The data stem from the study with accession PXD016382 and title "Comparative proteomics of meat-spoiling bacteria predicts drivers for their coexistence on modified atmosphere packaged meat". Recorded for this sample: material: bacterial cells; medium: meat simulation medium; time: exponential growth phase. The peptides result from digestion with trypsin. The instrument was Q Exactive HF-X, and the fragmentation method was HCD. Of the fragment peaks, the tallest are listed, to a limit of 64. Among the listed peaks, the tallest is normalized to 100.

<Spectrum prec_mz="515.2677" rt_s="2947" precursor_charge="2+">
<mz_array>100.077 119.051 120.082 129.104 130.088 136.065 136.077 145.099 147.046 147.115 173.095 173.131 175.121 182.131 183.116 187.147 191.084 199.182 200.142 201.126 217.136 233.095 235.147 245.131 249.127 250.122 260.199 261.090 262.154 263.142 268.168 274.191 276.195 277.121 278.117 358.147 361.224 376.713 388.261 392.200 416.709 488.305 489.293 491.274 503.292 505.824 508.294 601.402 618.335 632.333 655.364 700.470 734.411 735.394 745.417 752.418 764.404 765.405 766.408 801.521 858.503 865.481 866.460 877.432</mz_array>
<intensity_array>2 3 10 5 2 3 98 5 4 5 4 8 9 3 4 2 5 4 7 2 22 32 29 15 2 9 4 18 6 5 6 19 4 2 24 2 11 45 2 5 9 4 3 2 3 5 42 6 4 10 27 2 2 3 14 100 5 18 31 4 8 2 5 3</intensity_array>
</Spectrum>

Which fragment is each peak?
120.082 imm(F) | 136.077 imm(Y) | 175.121 y(1) | 217.136 internal PF-CO | 245.131 internal PF | 250.122 a(2) | 261.090 b(2)-NH3 | 262.154 y(2) | 278.117 b(2) | 358.147 b(3)-NH3 | 361.224 y(3) | 376.713 y(6)^2+ | 392.200 internal PFF | 491.274 internal PFFV | 508.294 y(4) | 655.364 y(5) | 734.411 y(6)-H2O | 735.394 y(6)-NH3 | 752.418 y(6) | 866.460 y(7)

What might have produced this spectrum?
1. YNPFFVSR, very strong

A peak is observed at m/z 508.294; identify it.
That peak, m/z 508.294, is y(4): the last 4 residues (FVSR), charge 1+.

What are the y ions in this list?
y1, y2, y3, y4, y5, y6 and y7.